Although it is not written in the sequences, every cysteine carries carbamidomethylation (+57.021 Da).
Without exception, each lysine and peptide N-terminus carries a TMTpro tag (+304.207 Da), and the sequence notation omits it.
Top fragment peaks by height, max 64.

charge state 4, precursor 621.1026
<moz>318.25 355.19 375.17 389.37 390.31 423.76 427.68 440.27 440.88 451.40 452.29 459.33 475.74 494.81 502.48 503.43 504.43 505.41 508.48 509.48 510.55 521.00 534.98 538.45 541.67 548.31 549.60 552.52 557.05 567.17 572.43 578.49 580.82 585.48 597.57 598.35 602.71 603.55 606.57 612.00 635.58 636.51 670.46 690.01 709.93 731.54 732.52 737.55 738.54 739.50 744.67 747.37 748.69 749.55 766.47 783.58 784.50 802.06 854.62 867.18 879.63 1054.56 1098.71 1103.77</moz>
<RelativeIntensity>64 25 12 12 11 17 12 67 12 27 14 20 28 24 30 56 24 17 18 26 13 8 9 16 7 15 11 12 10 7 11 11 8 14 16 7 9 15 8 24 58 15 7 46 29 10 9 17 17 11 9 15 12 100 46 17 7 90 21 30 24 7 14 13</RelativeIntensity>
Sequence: TTELPAADPFALAPFPSK - 99%
PTMs: only the fixed ones | Theoretical neutral mass: 2480.3812 Da | Bonds covered: 9 of 17 | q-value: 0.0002 | Protein match: Uncharacterized protein FLJ45252 (Q6ZSR9) | Position in protein: 333-350 | Neutral mass: 2480.381 Da | Order not shown by the fragments: T1-L4, P5-A7, P9-A11, P14-F15
Fragment assignments: 318.25 = y3(2+), 440.27 = y5(2+), 451.40 = y1, 538.45 = y2, 635.58 = y3, 690.01 = y10(2+), 709.93 = b11(2+), 731.54 = b4-18, 747.37 = y11(2+), 749.55 = b4, 766.47 = b12(2+), 802.06 = b13(2+), 867.18 = y14(2+), 879.63 = y5, 1103.77 = b8

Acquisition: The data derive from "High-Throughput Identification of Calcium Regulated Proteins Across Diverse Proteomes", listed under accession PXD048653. Sample: Homo sapiens. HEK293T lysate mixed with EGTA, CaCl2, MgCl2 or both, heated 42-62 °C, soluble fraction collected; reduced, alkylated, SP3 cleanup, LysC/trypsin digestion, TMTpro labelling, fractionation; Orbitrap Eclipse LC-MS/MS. Conditions of this sample: strain: HEK293T; material: cell lysate, soluble fraction after heating; treatment: thermal gradient 42-62 °C (PISA). Proteolysis was carried out with trypsin. Acquired on Orbitrap Eclipse with CID. Fragment tolerance: 0.5 m/z.